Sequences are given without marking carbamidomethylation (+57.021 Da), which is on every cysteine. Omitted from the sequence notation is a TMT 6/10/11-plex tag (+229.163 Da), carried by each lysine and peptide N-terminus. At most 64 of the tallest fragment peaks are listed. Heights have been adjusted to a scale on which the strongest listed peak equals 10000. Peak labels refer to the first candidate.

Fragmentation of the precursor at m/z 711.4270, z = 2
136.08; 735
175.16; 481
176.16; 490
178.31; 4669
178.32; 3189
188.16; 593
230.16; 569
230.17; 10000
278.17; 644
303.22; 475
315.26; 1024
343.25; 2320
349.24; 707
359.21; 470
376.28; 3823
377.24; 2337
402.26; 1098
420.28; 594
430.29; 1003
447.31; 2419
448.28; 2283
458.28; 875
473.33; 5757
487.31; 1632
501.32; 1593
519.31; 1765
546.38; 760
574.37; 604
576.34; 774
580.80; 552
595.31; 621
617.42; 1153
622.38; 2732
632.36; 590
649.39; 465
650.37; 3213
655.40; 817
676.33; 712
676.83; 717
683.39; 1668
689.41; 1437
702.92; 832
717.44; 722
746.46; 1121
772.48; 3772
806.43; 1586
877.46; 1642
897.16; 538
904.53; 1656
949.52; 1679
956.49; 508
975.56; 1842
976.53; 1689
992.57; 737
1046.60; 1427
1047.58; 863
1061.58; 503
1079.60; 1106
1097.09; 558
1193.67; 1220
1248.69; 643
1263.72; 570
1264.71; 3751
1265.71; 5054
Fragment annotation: y1 +K = 376.28, y2 +P = 473.33, y3 +T = 574.37, y5 +PT = 772.48, y7 +GY = 992.57, y8 +S = 1079.60, b1 +L = 343.25, b2 +S = 430.29, b3 +G = 487.31, b4 +Y = 650.37, b7 +PTT = 949.52, y8-H2O = 1061.58, b4-H2O = 632.36, a1 = 315.26, a4 = 622.38, parent-NH3++ = 702.92, imm(Y) = 136.08, intact tag = 230.17
Proposed peptide: LSGYPTTPK, very high
Mods: only the fixed ones | Calculated monoisotopic mass: 1420.8332 Da | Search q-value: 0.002 | Measured neutral mass: 1420.839 Da | Residues whose order the peaks leave open: P5-T6
Probable second peptide in the scan: FAAGTEAVAK (2+), giving y2 = 447.31, b2 = 448.28, b3 = 519.31, y3 = 546.38, b4 = 576.34, y4 = 617.42, y5 = 746.46, b6 = 806.43, b7 = 877.46, y7 = 904.53, y8 = 975.56, b8 = 976.53, y9 = 1046.60

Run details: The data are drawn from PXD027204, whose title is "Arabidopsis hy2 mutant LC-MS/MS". The material is from Arabidopsis thaliana. Sample details: strain: Col-4; material: seedlings; genotype: wild type; medium: half-strength Murashige and Skoog, 1% sucrose, agar; fraction: 5. Digested with trypsin. Mass spectrometer Orbitrap Fusion Lumos, fragmentation HCD.